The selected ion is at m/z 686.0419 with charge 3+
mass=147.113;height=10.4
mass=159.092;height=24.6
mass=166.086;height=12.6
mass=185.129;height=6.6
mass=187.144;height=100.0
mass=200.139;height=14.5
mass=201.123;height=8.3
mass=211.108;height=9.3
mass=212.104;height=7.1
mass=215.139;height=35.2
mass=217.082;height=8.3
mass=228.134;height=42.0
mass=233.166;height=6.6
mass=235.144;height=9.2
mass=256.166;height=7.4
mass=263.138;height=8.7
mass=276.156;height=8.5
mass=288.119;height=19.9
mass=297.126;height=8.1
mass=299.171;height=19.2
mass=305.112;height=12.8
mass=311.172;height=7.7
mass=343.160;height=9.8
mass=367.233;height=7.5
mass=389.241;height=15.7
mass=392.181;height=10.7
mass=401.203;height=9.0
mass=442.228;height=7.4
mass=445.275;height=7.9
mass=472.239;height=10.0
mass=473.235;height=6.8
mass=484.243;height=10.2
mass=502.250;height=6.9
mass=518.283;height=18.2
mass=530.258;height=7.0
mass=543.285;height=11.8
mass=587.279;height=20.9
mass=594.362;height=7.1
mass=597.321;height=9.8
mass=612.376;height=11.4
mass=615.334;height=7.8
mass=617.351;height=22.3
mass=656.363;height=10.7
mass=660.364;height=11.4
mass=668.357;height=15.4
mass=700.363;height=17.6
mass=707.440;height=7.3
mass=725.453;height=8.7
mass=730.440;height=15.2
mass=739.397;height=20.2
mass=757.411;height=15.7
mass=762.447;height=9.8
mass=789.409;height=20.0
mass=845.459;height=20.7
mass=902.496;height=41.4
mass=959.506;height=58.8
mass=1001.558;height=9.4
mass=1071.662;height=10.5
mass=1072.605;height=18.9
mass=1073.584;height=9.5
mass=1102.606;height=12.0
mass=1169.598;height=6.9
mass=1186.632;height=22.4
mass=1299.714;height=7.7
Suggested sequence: TITDALAALNINDLVELEK (confidence 99%)
Modified residues: none
Molecular formula: C90H154N22O32
Precursor error: -3.0 ppm
Matched intensity: 53%
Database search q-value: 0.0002
From protein: Glycine--tRNA ligase (PSYICH_LOCUS5758, A0A9P0CVW5)
Location: 519-537
Organism: Psylliodes chrysocephalus
Annotated peaks: 147.113 y1, 185.129 internal-AL, 187.144 a2, 215.139 b2, 217.082 internal-TD, 256.166 internal-ALA, 276.156 y2, 288.119 internal-TDA, 343.160 internal-IND, 389.241 y3, 401.203 internal-ITDA, 442.228 internal-NDLV, 484.243 b5-18, 502.250 b5, 518.283 y4, 597.321 b6-18, 615.334 b6, 617.351 y5, 668.357 b7-18, 730.440 y6, 739.397 b8-18, 757.411 b8, 845.459 y7, 959.506 y8, 1072.605 y9, 1169.598 y10-17, 1186.632 y10, 1299.714 y11
Probable second peptide in the scan: VQALTVIVQTVIENTGGALK [z=3] - 228.134 b2, 299.171 b3, 445.275 y5, 612.376 b6, 660.364 y7, 725.453 b7, 789.409 y8, 902.496 y9, 1001.558 y10, 1102.606 y11

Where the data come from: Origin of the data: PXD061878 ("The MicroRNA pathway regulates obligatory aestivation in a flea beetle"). This one is from Psylliodes chrysocephalus. Conditions of this sample: material: whole body, adult females (pool of 4). The proteins had been digested by trypsin. Acquired on Q Exactive with HCD.